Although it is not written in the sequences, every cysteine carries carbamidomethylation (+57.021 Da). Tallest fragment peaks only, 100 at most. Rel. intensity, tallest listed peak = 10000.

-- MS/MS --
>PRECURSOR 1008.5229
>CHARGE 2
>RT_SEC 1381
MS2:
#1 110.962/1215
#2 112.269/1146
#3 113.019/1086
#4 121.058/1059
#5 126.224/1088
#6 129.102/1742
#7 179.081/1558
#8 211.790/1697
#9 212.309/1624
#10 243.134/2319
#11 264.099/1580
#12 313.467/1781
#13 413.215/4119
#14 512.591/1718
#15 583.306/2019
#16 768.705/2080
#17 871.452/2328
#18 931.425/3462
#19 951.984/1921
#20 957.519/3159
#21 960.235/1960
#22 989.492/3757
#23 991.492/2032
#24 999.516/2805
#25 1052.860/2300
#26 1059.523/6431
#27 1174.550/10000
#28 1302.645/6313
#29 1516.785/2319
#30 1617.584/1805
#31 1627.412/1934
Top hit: IEGTVTIKN(+0.98)KGNEAFHEK (confidence 0.90)
Modifications: deamidation on N9; Elemental formula: C88H142N24O30; Calculated mass: 2015.0324 Da; Explained intensity: 58%; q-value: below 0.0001; Neutral mass: 2015.031 Da; Stretches of unproven order: G3-V5, T6-I7, G11-F15, H16-K18
Assignments:
y1-H2O	129.102
b2	243.134
y3	413.215
b6-H2O	583.306
y8	931.425
y17++	951.984
b9	957.519
prec-H2O++	999.516
y9	1059.523
y10	1174.550
y11	1302.645
y13	1516.785

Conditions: Sample: Prevotella intermedia ATCC 25611 = DSM 20706. Conditions of this sample: strain: ATCC 25611. The proteins had been digested by trypsin. MS/MS acquired on Orbitrap Fusion Lumos.